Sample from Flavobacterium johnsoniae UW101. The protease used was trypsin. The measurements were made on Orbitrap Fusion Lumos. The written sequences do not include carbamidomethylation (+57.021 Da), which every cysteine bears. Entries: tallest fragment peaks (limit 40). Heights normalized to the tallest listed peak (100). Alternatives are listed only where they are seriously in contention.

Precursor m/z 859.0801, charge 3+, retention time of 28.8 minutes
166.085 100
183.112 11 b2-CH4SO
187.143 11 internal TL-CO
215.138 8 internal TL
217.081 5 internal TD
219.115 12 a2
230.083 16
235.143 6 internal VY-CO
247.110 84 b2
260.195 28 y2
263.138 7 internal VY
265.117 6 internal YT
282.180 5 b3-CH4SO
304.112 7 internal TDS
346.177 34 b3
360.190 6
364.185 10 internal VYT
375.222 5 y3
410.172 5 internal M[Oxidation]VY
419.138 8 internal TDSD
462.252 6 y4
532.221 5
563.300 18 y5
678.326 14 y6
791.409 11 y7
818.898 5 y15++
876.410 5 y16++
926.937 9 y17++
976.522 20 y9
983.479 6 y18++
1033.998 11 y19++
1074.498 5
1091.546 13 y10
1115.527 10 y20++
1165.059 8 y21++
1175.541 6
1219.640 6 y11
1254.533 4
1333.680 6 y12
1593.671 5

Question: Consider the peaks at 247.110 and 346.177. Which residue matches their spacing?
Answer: The step is 99.067; valine (V) has residue mass 99.068 and matches it.

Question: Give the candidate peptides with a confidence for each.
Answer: VM[Oxidation]VYTLTDSDTNKDGKIDTSDIK, confident, 99%